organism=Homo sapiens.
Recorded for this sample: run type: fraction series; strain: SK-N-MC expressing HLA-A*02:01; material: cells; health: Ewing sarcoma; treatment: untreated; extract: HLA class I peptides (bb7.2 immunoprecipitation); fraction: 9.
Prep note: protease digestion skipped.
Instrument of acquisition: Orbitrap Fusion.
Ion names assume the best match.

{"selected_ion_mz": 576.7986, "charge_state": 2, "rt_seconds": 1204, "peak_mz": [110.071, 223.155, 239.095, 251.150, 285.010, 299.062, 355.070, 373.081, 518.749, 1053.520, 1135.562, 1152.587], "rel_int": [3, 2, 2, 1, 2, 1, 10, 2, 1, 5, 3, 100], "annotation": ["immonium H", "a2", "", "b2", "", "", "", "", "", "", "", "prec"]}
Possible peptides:
1. HLNDNERRV 0.60
2. anything else 0.40